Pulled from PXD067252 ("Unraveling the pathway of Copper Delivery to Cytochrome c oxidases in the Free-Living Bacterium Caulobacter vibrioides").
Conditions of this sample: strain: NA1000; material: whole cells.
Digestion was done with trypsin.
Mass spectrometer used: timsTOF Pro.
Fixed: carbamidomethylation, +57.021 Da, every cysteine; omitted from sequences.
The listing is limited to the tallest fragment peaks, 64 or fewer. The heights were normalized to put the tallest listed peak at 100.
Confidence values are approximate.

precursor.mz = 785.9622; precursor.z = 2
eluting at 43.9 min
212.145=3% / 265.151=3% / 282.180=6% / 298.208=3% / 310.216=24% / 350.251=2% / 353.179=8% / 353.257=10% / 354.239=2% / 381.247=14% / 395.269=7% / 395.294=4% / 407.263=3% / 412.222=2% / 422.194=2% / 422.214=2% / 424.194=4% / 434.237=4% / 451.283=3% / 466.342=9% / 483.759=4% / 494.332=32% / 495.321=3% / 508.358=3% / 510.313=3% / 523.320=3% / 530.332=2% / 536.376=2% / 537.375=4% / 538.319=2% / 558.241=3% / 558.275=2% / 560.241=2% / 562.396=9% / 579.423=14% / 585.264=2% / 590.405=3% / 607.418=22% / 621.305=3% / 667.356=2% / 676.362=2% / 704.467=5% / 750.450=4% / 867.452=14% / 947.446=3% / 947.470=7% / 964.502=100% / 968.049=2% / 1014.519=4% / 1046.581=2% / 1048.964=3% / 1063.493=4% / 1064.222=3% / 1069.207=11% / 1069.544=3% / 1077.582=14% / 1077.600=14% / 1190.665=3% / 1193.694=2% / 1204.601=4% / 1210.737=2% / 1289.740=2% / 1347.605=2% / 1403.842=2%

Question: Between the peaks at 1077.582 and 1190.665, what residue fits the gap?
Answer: Peak-to-peak difference 113.083; matches leucine or isoleucine (L/I), residue mass 113.084.

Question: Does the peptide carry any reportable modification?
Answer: No modification to report.

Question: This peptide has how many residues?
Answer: 14 amino acid residues.

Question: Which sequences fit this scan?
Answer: APLVLLPPLVMHDR
P(correct): 99%

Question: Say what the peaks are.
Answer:
282.18 b3
381.25 b4
407.26 int PPLV
494.33 b5
536.38 int PLVLL
558.24 y4
579.42 a6
607.42 b6
704.47 b7
750.45 y13^2
867.45 y7
947.47 y8-NH3
964.50 y8
1077.58 y9
1190.67 y10
1289.74 y11

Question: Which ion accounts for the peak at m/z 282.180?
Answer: The ion observed at m/z 282.180 is b3. It represents the first 3 residues (APL), charge 1+.

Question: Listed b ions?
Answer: b3, b4, b5, b6 and b7.

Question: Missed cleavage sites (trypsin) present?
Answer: There are none.